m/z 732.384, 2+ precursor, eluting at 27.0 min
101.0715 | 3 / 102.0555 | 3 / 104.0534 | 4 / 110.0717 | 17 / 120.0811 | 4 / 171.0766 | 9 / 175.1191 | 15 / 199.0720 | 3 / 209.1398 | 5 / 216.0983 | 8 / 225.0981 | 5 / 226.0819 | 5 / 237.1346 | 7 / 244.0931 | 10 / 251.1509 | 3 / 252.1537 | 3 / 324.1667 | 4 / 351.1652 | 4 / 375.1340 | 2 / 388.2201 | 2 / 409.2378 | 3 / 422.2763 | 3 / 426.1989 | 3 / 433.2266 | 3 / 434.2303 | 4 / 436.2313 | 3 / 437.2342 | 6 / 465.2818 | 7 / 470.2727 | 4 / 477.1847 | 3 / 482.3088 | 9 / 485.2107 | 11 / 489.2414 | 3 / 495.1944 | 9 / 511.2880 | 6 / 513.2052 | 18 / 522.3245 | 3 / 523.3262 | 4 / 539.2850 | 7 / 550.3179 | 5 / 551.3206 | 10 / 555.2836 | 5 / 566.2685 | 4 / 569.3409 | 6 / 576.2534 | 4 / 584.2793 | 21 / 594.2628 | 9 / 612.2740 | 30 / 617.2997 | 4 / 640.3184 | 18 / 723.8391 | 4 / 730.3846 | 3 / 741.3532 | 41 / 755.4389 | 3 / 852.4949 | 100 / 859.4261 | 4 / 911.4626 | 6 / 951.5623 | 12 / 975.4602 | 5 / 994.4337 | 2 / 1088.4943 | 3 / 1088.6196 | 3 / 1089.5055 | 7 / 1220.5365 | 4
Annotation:
- y1 +R, 175.1191
- y4 +PPI, 482.3088
- y5 +S, 569.3409
- y7 +SV, 755.4389
- y8 +P, 852.4949
- y9 +V, 951.5623
- y10 +H, 1088.6196
- b6, 513.2052
- b7 +V, 612.2740
- y4-NH3, 465.2818
- b6-H2O, 495.1944
- b7-H2O, 594.2628
- a6, 485.2107
- a7, 584.2793
- int. HV-CO, 209.1398
- int. SH, 225.0981
- int. HV, 237.1346
- int. SHV, 324.1667
- imm H, 110.0717
Call: GSGSSHVPSVSPPIR (prob. 99%)
Formula: C62H102N20O21
Backbone bonds with an ion: 7 of 14
Protein match: Basement membrane-specific heparan sulfate proteoglycan core protein (HSPG2, P98160)
Species: Homo sapiens
Observed mass: 1462.753 Da
Termini: one end was not made by the enzyme
Residues whose order the peaks leave open: G1-S5, S9-V10, P12-I14

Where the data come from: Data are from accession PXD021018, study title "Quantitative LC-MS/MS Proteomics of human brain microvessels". The sample was taken from Homo sapiens. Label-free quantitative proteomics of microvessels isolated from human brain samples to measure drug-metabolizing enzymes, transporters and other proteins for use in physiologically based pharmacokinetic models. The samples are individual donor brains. The sample: material: brain microvessels; extract: tryptic peptides (FASP). Protein cleavage by trypsin. Mass spectrometer: Q Exactive HF. Fragmentation method: HCD.